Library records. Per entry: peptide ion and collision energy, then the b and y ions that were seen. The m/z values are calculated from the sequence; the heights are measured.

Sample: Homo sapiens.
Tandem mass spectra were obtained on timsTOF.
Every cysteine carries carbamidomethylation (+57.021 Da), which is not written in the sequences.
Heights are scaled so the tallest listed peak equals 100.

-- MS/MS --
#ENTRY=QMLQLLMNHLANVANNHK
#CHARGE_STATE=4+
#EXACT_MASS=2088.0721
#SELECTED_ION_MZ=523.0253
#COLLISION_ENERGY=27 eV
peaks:
mass 260.106 | y 37 | ann b2; mass 341.685 | y 85 | ann y6^2+; mass 398.215 | y 71 | ann y3; mass 434.225 | y 29 | ann y8^2+; mass 559.297 | y 59 | ann y10^2+; mass 583.295 | y 65 | ann y5;
mass 681.838 | y 100 | ann y12^2+; mass 727.417 | y 43 | ann b6; mass 738.380 | y 73 | ann y13^2+; mass 796.406 | y 21 | ann y7; mass 867.443 | y 37 | ann y8; mass 980.527 | y 40 | ann y9

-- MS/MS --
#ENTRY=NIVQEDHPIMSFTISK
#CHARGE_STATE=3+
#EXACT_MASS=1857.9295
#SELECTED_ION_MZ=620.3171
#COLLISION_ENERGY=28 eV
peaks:
mass 327.203 | y 38 | ann b3; mass 702.845 | y 32 | ann y12^2+; mass 766.874 | y 34 | ann y13^2+; mass 816.409 | y 100 | ann y14^2+; mass 872.951 | y 33 | ann y15^2+; mass 1023.554 | y 26 | ann y9

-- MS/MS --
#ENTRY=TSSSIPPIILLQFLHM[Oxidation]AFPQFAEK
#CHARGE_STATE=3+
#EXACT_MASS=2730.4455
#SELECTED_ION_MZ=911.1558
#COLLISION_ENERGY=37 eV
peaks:
mass 276.155 | y 18 | ann y2; mass 363.151 | y 26 | ann b4; mass 476.235 | y 28 | ann b5; mass 611.290 | y 32 | ann y10^2+; mass 719.372 | y 29 | ann y6; mass 741.366 | y 30 | ann y12^2+;
mass 866.441 | y 35 | ann y7; mass 1080.090 | y 18 | ann y18^2+; mass 1084.513 | y 18 | ann y9; mass 1128.616 | y 100 | ann y19^2+; mass 1185.158 | y 15 | ann y20^2+; mass 1193.137 | y 18 | ann b21^2+;
mass 1272.190 | y 31 | ann y22^2+; mass 1293.177 | y 24 | ann b23^2+

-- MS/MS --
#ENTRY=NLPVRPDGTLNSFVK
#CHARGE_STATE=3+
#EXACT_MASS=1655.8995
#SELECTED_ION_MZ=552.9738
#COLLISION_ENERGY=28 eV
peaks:
mass 475.756 | y 21 | ann b9^2+; mass 594.325 | y 12 | ann y5; mass 617.333 | y 12 | ann y11^2+; mass 666.867 | y 20 | ann y12^2+; mass 707.409 | y 17 | ann y6; mass 715.394 | y 100 | ann y13^2+;
mass 808.456 | y 16 | ann y7; mass 865.478 | y 13 | ann y8; mass 950.505 | y 11 | ann b9

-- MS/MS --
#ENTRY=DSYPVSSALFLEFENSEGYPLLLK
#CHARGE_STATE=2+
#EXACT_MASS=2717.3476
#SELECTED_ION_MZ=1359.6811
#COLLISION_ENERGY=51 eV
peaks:
mass 260.197 | y 96 | ann y2; mass 373.281 | y 51 | ann y3; mass 583.418 | y 87 | ann y5; mass 649.283 | y 49 | ann b6; mass 746.481 | y 45 | ann y6; mass 803.503 | y 60 | ann y7;
mass 920.436 | y 42 | ann b9; mass 932.545 | y 48 | ann y8; mass 1019.577 | y 29 | ann y9; mass 1067.504 | y 34 | ann b10; mass 1180.589 | y 36 | ann b11; mass 1262.663 | y 19 | ann y11;
mass 1309.631 | y 24 | ann b12; mass 1409.731 | y 48 | ann y12; mass 1538.774 | y 100 | ann y13

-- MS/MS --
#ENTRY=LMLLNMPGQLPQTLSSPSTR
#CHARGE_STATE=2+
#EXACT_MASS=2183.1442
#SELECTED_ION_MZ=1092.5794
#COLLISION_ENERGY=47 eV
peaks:
mass 245.132 | y 59 | ann b2; mass 358.216 | y 100 | ann b3; mass 460.251 | y 70 | ann y4; mass 585.343 | y 39 | ann b5; mass 716.383 | y 48 | ann b6; mass 747.400 | y 75 | ann y7;
mass 998.516 | y 75 | ann b9; mass 1073.559 | y 28 | ann y10; mass 1111.600 | y 45 | ann b10; mass 1186.643 | y 51 | ann y11; mass 1468.775 | y 58 | ann y14

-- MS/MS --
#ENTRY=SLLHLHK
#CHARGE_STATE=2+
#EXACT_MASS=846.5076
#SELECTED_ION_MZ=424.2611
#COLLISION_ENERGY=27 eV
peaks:
mass 201.123 | y 45 | ann b2; mass 284.172 | y 77 | ann y2; mass 397.256 | y 22 | ann y3; mass 451.266 | y 54 | ann b4; mass 534.315 | y 40 | ann y4; mass 564.350 | y 44 | ann b5;
mass 647.399 | y 100 | ann y5; mass 701.409 | y 18 | ann b6; mass 760.483 | y 38 | ann y6

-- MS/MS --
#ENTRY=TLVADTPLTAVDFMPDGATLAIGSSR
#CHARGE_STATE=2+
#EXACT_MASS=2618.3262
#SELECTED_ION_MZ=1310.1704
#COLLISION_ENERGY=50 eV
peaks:
mass 349.183 | y 50 | ann y3; mass 385.245 | y 60 | ann b4; mass 406.204 | y 84 | ann y4; mass 500.271 | y 71 | ann b5; mass 519.289 | y 62 | ann y5; mass 590.326 | y 29 | ann y6;
mass 601.319 | y 100 | ann b6; mass 703.410 | y 38 | ann y7; mass 804.457 | y 82 | ann y8; mass 811.456 | y 60 | ann b8; mass 912.504 | y 38 | ann b9; mass 932.516 | y 79 | ann y10;
mass 983.541 | y 64 | ann b10; mass 1082.609 | y 31 | ann b11; mass 1144.596 | y 65 | ann y12; mass 1275.636 | y 49 | ann y13; mass 1422.705 | y 45 | ann y14; mass 1475.745 | y 28 | ann b14;
mass 1537.732 | y 22 | ann y15; mass 1636.800 | y 36 | ann y16

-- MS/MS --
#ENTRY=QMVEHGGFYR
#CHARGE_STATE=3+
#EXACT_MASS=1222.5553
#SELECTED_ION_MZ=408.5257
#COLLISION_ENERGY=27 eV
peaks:
mass 338.182 | y 32 | ann y2; mass 368.680 | y 62 | ann y6^2+; mass 482.735 | y 21 | ann y8^2+; mass 485.251 | y 13 | ann y3; mass 542.272 | y 27 | ann y4; mass 548.256 | y 42 | ann y9^2+;
mass 599.294 | y 100 | ann y5; mass 736.353 | y 28 | ann y6; mass 865.395 | y 21 | ann y7; mass 964.464 | y 15 | ann y8

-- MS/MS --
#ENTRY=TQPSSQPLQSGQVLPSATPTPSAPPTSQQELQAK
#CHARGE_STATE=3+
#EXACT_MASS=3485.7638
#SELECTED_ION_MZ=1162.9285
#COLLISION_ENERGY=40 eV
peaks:
mass 346.208 | y 36 | ann y3; mass 459.293 | y 78 | ann y4; mass 613.822 | y 81 | ann y11^2+; mass 629.289 | y 67 | ann b6; mass 741.383 | y 81 | ann y14^2+; mass 839.426 | y 43 | ann b8;
mass 840.434 | y 61 | ann y16^2+; mass 890.957 | y 47 | ann y17^2+; mass 926.476 | y 84 | ann y18^2+; mass 967.484 | y 63 | ann b9; mass 1018.518 | y 89 | ann y20^2+; mass 1054.516 | y 34 | ann b10;
mass 1075.060 | y 100 | ann y21^2+; mass 1124.595 | y 61 | ann y22^2+; mass 1129.585 | y 63 | ann y10; mass 1188.624 | y 84 | ann y23^2+; mass 1217.135 | y 57 | ann y24^2+; mass 1226.638 | y 77 | ann y11;
mass 1239.596 | y 34 | ann b12; mass 1297.675 | y 30 | ann y12; mass 1338.665 | y 39 | ann b13; mass 1429.748 | y 79 | ann y28^2+; mass 1451.749 | y 74 | ann b14; mass 1481.759 | y 37 | ann y14;
mass 1679.860 | y 39 | ann y16

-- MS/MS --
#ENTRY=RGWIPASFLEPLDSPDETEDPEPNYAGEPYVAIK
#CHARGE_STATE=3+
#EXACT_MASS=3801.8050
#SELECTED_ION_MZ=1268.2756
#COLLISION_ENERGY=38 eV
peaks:
mass 331.234 | y 24 | ann y3; mass 513.293 | y 81 | ann b4; mass 661.343 | y 26 | ann y12^2+; mass 681.383 | y 50 | ann b6; mass 684.377 | y 67 | ann b12^2+; mass 690.419 | y 42 | ann y6;
mass 768.415 | y 21 | ann b7; mass 774.391 | y 26 | ann y14^2+; mass 819.461 | y 26 | ann y7; mass 876.483 | y 43 | ann y8; mass 915.484 | y 43 | ann b8; mass 947.520 | y 38 | ann y9;
mass 1011.471 | y 34 | ann y18^2+; mass 1128.526 | y 89 | ann b20^2+; mass 1157.610 | y 35 | ann b10; mass 1161.026 | y 42 | ann y21^2+; mass 1177.053 | y 37 | ann b21^2+; mass 1218.540 | y 100 | ann y22^2+;
mass 1224.626 | y 47 | ann y11; mass 1241.574 | y 61 | ann b22^2+; mass 1321.679 | y 65 | ann y12; mass 1323.608 | y 37 | ann y24^2+; mass 1367.747 | y 30 | ann b12; mass 1428.654 | y 43 | ann b25^2+;
mass 1482.774 | y 43 | ann b13; mass 1547.774 | y 20 | ann y14; mass 1557.204 | y 28 | ann b28^2+; mass 1645.767 | y 29 | ann y30^2+; mass 1662.801 | y 23 | ann y15

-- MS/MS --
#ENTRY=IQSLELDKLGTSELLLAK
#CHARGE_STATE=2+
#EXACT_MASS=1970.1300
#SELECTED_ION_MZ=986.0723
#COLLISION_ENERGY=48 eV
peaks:
mass 218.150 | y 78 | ann y2; mass 242.150 | y 49 | ann b2; mass 331.234 | y 36 | ann y3; mass 442.266 | y 90 | ann b4; mass 444.318 | y 37 | ann y4; mass 557.402 | y 53 | ann y5;
mass 571.309 | y 57 | ann b5; mass 684.393 | y 76 | ann b6; mass 799.420 | y 43 | ann b7; mass 874.524 | y 54 | ann y8; mass 927.515 | y 56 | ann b8; mass 931.546 | y 100 | ann y9;
mass 1040.599 | y 55 | ann b9; mass 1044.630 | y 56 | ann y10; mass 1097.620 | y 28 | ann b10; mass 1285.700 | y 37 | ann b12; mass 1287.752 | y 45 | ann y12; mass 1400.836 | y 60 | ann y13;
mass 1527.826 | y 25 | ann b14; mass 1642.963 | y 37 | ann y15

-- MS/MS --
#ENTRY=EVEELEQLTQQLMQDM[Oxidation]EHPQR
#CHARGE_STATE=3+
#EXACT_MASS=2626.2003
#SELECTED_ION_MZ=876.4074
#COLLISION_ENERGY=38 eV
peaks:
mass 229.118 | y 21 | ann b2; mass 358.161 | y 20 | ann b3; mass 400.230 | y 26 | ann y3; mass 407.187 | y 25 | ann y6^2+; mass 464.701 | y 35 | ann y7^2+; mass 487.203 | y 43 | ann b4;
mass 528.730 | y 37 | ann y8^2+; mass 537.289 | y 28 | ann y4; mass 594.250 | y 40 | ann y9^2+; mass 600.288 | y 19 | ann b5; mass 650.792 | y 36 | ann y10^2+; mass 714.822 | y 29 | ann y11^2+;
mass 729.330 | y 11 | ann b6; mass 778.851 | y 20 | ann y12^2+; mass 813.367 | y 16 | ann y6; mass 829.375 | y 100 | ann y13^2+; mass 857.389 | y 19 | ann b7; mass 885.917 | y 21 | ann y14^2+;
mass 949.946 | y 48 | ann y15^2+; mass 970.473 | y 25 | ann b8; mass 1014.467 | y 39 | ann y16^2+; mass 1056.453 | y 19 | ann y8; mass 1071.009 | y 54 | ann y17^2+; mass 1071.521 | y 32 | ann b9;
mass 1135.531 | y 21 | ann y18^2+; mass 1187.493 | y 26 | ann y9; mass 1200.052 | y 39 | ann y19^2+; mass 1300.577 | y 23 | ann y10; mass 1327.638 | y 8 | ann b11

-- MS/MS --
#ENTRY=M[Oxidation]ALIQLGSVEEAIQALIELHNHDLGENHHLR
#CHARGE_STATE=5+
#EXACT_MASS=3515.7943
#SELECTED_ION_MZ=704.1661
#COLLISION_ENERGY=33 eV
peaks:
mass 288.203 | y 64 | ann y2; mass 332.164 | y 52 | ann b3; mass 488.260 | y 34 | ann y8^2+; mass 573.307 | y 21 | ann b5; mass 614.302 | y 72 | ann y10^2+; mass 743.412 | y 36 | ann b7;
mass 830.444 | y 52 | ann b8; mass 860.917 | y 34 | ann y14^2+; mass 917.459 | y 51 | ann y15^2+; mass 929.512 | y 33 | ann b9; mass 974.001 | y 40 | ann y16^2+; mass 1009.519 | y 100 | ann y17^2+;
mass 1130.091 | y 35 | ann y19^2+